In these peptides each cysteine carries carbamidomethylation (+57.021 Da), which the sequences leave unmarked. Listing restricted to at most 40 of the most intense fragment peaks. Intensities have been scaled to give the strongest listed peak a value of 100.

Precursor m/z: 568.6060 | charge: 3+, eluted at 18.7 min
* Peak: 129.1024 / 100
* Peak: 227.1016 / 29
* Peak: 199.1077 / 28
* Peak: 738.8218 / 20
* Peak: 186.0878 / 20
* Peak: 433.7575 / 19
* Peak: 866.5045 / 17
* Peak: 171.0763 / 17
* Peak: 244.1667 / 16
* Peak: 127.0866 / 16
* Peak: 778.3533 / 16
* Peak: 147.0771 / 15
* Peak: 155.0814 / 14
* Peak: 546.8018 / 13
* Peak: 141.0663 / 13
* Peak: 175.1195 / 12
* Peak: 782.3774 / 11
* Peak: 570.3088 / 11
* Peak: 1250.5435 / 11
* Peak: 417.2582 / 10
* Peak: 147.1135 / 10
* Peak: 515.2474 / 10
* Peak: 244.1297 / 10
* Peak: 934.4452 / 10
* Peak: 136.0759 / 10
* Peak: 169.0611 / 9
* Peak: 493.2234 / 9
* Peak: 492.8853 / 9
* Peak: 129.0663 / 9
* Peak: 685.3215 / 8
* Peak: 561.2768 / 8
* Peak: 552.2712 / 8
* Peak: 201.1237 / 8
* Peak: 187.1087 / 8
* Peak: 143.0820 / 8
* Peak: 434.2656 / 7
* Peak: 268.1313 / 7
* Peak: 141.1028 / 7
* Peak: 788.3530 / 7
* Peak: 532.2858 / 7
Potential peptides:
1. KVPESNDGVMDDKNR [99%]
Modified residues: none; Chemical formula: C68H114N22O27S; Calculated monoisotopic mass: 1702.7944 Da; Mass error: +1.0 ppm; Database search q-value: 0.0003; Residues whose order the peaks leave open: P3-E4, S5-D7, G8-V9, M10-D11, K13-N14
Matched peaks: y13++ at 738.8218, y6 at 778.3533, y1 at 175.1195, y11 at 1250.5435, y3 at 417.2582, y8 at 934.4452, y13+++ isotope at 493.2234, y13+++ at 492.8853, y14++ at 788.3530, y4 at 532.2858

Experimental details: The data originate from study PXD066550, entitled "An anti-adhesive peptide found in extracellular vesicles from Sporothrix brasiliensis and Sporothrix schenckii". The sample was prepared from Sporothrix sp. The proteins were cleaved with trypsin. Fragment spectra were generated by HCD and measured on Orbitrap Exploris 480.